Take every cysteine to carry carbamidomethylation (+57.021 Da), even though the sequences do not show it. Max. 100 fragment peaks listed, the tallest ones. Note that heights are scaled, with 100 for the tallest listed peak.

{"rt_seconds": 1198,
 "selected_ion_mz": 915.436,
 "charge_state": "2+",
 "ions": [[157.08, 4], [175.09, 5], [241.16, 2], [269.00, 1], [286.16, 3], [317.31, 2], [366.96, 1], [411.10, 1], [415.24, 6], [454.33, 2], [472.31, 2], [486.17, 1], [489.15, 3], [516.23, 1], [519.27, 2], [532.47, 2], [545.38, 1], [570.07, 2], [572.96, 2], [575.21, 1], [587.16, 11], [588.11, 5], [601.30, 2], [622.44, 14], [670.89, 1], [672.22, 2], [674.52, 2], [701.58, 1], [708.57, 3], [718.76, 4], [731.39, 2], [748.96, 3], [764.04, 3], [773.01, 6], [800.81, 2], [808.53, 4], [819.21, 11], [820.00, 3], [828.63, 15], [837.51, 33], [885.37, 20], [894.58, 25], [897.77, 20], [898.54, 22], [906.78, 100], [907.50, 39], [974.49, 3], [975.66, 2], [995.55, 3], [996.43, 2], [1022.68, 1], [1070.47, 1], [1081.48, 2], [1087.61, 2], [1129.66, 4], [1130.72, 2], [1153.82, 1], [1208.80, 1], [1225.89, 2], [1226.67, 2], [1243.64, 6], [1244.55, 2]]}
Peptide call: REEGDLRENGGYHAAR [very high, 99%]
PTMs: none | Formula: C74H116N28O27 | Calculated mass: 1828.8565 Da | Backbone bonds with an ion: 7 of 15 | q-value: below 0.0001 | Residues the ladder does not order: G4-D5, L6-R7, E8-N9, G10-A15
Peak identities: 157.08 is y1-H2O, 175.09 is y1, 286.16 is b2, 415.24 is b3, 587.16 is b5, 588.11 is b5 isotope, 622.44 is y11++, 708.57 is y13++, 731.39 is y7, 764.04 is y14-H2O++, 773.01 is y14++, 828.63 is b15++ or y15-H2O++, 837.51 is y15++, 906.78 is precursor-H2O++, 974.49 is y9, 975.66 is y9 isotope, 1081.48 is b9-H2O, 1243.64 is y11, 1244.55 is y11 isotope

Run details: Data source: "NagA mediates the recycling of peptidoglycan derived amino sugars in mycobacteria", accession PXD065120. The origin of the sample is Mycolicibacterium smegmatis. Recorded for this sample: material: whole cells; medium: Middlebrook 7H9; time: mid-exponential phase (OD600 0.8); genotype: nagA deletion mutant. For digestion, trypsin was used. Acquisition was done on Orbitrap Fusion. Low-resolution MS/MS; allow 0.5 m/z on fragment masses.